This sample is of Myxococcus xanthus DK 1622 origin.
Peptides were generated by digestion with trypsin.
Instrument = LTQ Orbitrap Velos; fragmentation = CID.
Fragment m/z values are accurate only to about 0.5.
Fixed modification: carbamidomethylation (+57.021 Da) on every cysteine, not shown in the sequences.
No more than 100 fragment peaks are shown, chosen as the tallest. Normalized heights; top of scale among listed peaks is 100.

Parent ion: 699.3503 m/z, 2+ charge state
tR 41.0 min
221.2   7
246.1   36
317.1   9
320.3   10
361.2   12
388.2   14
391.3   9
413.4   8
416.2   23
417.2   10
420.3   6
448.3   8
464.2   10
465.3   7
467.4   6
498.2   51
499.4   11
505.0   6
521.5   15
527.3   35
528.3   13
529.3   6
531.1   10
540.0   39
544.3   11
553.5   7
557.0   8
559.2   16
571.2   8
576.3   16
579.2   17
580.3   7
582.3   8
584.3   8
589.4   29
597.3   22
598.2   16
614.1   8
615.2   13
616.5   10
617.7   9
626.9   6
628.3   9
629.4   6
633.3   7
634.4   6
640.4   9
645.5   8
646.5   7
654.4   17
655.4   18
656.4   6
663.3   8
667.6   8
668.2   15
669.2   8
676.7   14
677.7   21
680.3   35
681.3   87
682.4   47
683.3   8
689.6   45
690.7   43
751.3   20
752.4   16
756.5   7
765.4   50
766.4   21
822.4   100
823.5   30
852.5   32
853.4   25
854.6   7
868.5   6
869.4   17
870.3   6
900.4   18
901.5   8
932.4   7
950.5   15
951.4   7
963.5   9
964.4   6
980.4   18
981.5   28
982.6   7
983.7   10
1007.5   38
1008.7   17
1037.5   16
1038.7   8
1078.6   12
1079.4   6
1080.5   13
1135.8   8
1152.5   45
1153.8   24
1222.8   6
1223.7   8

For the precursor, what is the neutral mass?
Neutral mass: 1396.686 Da; formula: (m/z − 1.00728) × 2.

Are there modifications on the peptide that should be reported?
No.

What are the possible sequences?
YGVAGQGPAVHDAR
Certainty: near certain, 99%

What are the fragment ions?
822.4 [y8], 498.2 [y4], 765.4 [y7], 1152.5 [b12], 540.0 [y11++], 1007.5 [y10], 246.1 [y2], 823.5 [y8 iso1], 589.4 [y12++], 597.3 [y5], 766.4 [y7 iso1], 900.4 [b10], 1037.5 [b11], 559.2 [b6-NH3], 576.3 [b6], 950.5 [y9], 668.2 [y6], 1078.6 [y11], 361.2 [y3], 499.4 [y4 iso1], 391.3 [b4], 1223.7 [b13], 901.5 [b10 iso1], 669.2 [y6 iso1], 448.3 [b5], 951.4 [y9 iso1], 932.4 [y9-H2O], 221.2 [b2], 633.3 [b7], 420.3 [a5], 1079.4 [y11 iso1]